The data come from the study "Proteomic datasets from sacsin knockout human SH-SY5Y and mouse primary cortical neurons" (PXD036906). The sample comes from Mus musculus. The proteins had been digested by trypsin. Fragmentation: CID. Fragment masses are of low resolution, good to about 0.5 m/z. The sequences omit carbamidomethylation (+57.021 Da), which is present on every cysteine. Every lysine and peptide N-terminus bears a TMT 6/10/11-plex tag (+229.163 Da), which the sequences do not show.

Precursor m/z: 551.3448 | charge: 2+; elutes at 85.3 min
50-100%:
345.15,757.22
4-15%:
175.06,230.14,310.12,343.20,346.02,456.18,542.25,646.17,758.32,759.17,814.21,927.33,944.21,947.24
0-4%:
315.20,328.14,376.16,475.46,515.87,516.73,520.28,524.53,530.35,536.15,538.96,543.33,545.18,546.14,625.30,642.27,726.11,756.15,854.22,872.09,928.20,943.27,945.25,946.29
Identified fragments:
  175.06 y_1+ +R
  345.15 y_3+ +GI
  646.17 y_6+ +SVD
  759.17 y_7+ +L
  343.20 b_1+ +L
  456.18 b_2+ +L
  642.27 b_4+ +SV
  757.22 b_5+ +D
  814.21 b_6+ +G
  927.33 b_7+ +I
  328.14 y_3-NH3+
  315.20 a_1+
  542.25 precursor-H2O++
  758.32 b_5+ 13C
  928.20 b_7+ 13C
Top candidate: LLSVDGIR
Certainty: 99%
Next best: nothing close
Modifications: only the fixed ones
Precursor error: -0.5 ppm
Matched intensity: 79%
Bonds covered: 6 of 7
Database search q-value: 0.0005
Protein's organism: Mus musculus
Order taken from the database: S3-V4